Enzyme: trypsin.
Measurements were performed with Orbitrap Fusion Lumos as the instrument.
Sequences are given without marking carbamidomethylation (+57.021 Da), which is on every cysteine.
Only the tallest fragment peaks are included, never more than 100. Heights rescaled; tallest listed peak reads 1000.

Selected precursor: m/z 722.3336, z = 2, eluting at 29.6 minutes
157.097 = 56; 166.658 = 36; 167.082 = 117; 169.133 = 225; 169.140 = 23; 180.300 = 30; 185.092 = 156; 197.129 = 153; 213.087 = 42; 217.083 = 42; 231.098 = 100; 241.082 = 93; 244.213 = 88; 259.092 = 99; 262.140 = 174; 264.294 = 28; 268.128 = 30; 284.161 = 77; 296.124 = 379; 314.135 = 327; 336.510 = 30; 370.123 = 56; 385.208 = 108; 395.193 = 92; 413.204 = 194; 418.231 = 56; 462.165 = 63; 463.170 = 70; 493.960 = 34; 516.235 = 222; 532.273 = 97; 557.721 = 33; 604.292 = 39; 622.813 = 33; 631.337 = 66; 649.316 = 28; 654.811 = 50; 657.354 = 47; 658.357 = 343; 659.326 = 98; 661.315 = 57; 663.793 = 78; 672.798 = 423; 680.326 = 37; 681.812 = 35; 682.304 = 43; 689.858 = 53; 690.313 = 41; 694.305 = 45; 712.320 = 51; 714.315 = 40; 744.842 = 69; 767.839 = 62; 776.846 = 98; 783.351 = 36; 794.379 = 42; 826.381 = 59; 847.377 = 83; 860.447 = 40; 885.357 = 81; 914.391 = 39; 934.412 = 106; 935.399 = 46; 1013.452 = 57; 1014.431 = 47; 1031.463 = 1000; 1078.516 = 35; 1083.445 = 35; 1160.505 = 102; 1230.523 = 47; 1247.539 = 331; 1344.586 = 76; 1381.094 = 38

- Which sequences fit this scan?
  VPSEPSGEENGVDK [0.99]

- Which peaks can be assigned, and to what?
  - y2, 262.14
- y4, 418.23
- y5, 532.27
- y6, 661.32
- y8, 847.38
- y9, 934.41
- y10, 1031.46
- y10(2+), 516.24
- y11, 1160.51
- y12, 1247.54
- y13, 1344.59
- y13(2+), 672.80
- b2, 197.13
- b3, 284.16
- b4, 413.20
- b8, 783.35
- y10-H2O, 1013.45
- y10-NH3, 1014.43
- y13-H2O(2+), 663.79
- b4-H2O, 395.19
- a2, 169.13
- a4, 385.21
- int. GV, 157.10
- int. PS-H2O, 167.08
- int. PS, 185.09
- int. SE, 217.08
- int. EE-CO, 231.10
- int. EE-H2O, 241.08
- int. EE, 259.09
- int. PSE-H2O, 296.12
- int. PSE, 314.14

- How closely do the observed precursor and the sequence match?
  m/z calculated: 722.3335. Resulting error: +0.1 ppm.

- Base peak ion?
  m/z 1031.463 is due to y10, that is, the last 10 residues (PSGEENGVDK), charge 1+.